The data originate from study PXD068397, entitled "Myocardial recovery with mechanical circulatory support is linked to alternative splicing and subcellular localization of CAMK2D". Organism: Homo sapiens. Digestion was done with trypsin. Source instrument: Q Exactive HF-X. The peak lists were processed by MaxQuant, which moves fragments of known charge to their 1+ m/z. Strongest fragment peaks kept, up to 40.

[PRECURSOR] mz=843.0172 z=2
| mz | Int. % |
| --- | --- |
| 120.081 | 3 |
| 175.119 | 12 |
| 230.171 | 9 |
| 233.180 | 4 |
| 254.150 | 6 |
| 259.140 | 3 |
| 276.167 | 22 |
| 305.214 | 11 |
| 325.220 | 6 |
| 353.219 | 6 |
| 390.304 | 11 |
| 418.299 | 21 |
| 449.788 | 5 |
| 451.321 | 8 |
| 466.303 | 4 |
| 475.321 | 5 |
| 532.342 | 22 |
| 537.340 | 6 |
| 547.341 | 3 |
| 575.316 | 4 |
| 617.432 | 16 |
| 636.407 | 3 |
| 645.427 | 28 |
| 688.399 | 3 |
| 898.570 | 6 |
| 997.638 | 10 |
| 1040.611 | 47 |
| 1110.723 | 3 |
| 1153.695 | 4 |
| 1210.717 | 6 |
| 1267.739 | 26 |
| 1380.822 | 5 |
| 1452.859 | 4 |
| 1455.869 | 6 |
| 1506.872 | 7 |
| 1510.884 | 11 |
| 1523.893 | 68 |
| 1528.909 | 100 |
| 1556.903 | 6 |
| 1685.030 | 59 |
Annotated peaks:
y1 175.12
y2 276.17
y5 575.32
y6 688.40
y10 1040.61
y11 1153.70
y12 1210.72
y13 1267.74
b1 418.30
b2 475.32
b3 532.34
b4 645.43
b7 898.57
b8 997.64
b9 1110.72
y2-NH3 259.14
a1 390.30
a4 617.43
precursor 1685.03
int PVG 254.15
int PVGV 353.22
int PVGVI 466.30
int PVGVIA 537.34
tag ion 305.21
Putative peptide: [+304.2071]-LGGIPVGVIAVETR (firm, 99%)
Chemical formula: C70[13C]7H134N18[15N]2O21; Mass error: -0.6 ppm; Intensity explained: 58%; Backbone bonds with an ion: 9 of 13; Protein match: Acetyl-CoA carboxylase 2 (ACACB, O00763); Organism: Homo sapiens